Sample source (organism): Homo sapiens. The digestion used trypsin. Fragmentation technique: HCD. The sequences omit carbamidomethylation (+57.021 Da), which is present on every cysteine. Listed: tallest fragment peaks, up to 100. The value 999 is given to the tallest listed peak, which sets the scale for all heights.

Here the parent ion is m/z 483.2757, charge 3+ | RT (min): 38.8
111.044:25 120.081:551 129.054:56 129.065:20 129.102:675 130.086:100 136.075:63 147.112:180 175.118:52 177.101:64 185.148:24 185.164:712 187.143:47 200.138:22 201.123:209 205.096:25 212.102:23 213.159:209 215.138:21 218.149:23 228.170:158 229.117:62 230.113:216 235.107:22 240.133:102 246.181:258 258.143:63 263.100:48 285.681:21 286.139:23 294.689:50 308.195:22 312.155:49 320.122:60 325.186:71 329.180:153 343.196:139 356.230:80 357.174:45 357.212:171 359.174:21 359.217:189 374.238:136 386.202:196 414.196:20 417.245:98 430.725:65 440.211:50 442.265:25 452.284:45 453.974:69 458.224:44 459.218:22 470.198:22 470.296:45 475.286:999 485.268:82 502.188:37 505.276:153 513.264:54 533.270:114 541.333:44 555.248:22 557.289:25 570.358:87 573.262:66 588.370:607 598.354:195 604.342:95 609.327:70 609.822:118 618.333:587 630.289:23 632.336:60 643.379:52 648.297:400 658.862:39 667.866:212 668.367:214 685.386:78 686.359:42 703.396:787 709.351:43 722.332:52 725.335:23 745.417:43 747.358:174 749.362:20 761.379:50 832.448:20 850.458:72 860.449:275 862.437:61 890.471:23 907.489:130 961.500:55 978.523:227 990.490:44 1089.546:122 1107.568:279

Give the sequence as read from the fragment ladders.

The precursor m/z of 483.2757 at charge 3+ translates to a neutral mass of 1446.805 Da.

The y ions, taken from the C-terminus, build up from water plus a proton (19.018):
y1 147.112: +128.094 = K
y2 246.181: +99.069 = V
y3 374.238: +128.057 = Q
y4 475.286: +101.048 = T
y5 588.370: +113.084 = L/I
y6 703.396: +115.026 = D
y7 850.458: +147.062 = F
y8 907.489: +57.031 = G
y9 978.523: +71.034 = A
y10 1107.568: +129.045 = E
The gap from the last y ion to the whole peptide (MH+) is 340.24, which corresponds to a stretch of undetermined residues

b ladder from the N-terminus, baseline proton = 1.007:
b2 213.159: +212.152 = a gap that fits L/I + V (order open)
b4 470.296: +257.137 = a gap that fits E + K, or R + T (order open)
b5 541.333: +71.037 = A
b6 598.354: +57.021 = G
b7 745.417: +147.063 = F
b8 860.449: +115.032 = D

The complement of y 1107.568 lies 128.09 from b 213.159: K

These singly charged ions give only part of the sequence: <212.152>KEAGFDLTQVK. Each L may be isoleucine.

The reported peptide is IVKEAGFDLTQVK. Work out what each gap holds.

212.152: IV, 212.152 by calculation
Calculated mass 1446.808 Da; observed 1446.805 Da.

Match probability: 0.99
Peak annotations: 120.081: immonium F, 129.065: int AG, 129.102: y1-H2O, 130.086: y1-NH3, 147.112: y1, 177.101: int GF-CO, 185.164: a2, 187.143: int LT-CO, 201.123: int DL-CO, 205.096: int GF, 212.102: int TQ-H2O, 213.159: b2, 215.138: int LT, 228.170: y2-H2O, 229.117: int DL, 230.113: int TQ, 235.107: int FD-CO, 240.133: int KE-H2O, 246.181: y2, 258.143: int KE, 263.100: int FD, 285.681: y5-H2O^2, 294.689: y5^2, 320.122: int GFD, 329.180: int KEA, 343.196: y6-H2O^2, 356.230: y3-H2O, 357.212: y3-NH3, 374.238: y3, 386.202: int KEAG, 430.725: b8^2, 442.265: int LTQV, 452.284: b4-H2O, 458.224: int DLTQ, 470.296: b4, 475.286: y4, 541.333: b5, 570.358: y5-H2O, 588.370: y5, 598.354: b6, 609.327: y11-H2O^2, 609.822: y11-NH3^2, 618.333: y11^2, 658.862: y12-H2O^2, 667.866: y12^2, 668.367: y12^2 iso1, 685.386: y6-H2O, 703.396: y6, 745.417: b7, 832.448: y7-H2O, 850.458: y7, 860.449: b8, 907.489: y8, 961.500: y9-NH3, 978.523: y9, 1089.546: y10-H2O, 1107.568: y10